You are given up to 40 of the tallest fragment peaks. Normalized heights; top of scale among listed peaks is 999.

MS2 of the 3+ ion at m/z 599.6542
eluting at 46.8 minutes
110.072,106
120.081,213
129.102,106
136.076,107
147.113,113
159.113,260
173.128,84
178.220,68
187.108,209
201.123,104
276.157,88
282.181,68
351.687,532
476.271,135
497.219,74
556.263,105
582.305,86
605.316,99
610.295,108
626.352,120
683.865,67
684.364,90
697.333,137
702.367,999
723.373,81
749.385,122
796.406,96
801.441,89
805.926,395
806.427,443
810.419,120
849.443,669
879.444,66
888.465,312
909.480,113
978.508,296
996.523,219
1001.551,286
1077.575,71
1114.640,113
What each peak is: y1 +K at 147.113 | y2 +E at 276.157 | y4 +TV at 476.271 | y5 +E at 605.316 | y6 +P at 702.367 | y6^2 at 351.687 | y7 +V at 801.441 | y8 +S at 888.465 | y9 +L at 1001.551 | y10 +L at 1114.640 | y11^2 +H at 626.352 | y12^2 +D at 683.865 | y13^2 +M at 749.385 | y14^2 +L at 805.926 | y15^2 +S at 849.443 | b2 +VS at 187.108 | b7 at 796.406 | b8 +L at 909.480 | b9 +S at 996.523 | y1-18 at 129.102 | y6-18 at 684.364 | b3-18 at 282.181 | b9-18 at 978.508 | b10-18 at 1077.575 | a2 at 159.113 | internal-SL-28 at 173.128 | internal-SL at 201.123 | internal-LMDH at 497.219 | internal-PETVE at 556.263 | imm. H at 110.072 | y14^2 iso1 at 806.427
Peptide call: VSLMDHLLSVPETVEK
Chance of being right: 99%
Mods: none
Chemical formula: C79H133N19O26S
Error: +1.0 ppm
Matched intensity: 87%
Bonds covered: 14 of 15
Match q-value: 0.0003
Neutral mass: 1795.941 Da
Peptide ends: one end was not made by the enzyme

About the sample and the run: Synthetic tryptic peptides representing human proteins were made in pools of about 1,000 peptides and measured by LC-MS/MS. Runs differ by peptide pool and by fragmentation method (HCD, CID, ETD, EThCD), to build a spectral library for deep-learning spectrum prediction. Acquisition details: instrument Orbitrap Fusion ETD, fragmentation HCD. Source: synthetic peptides.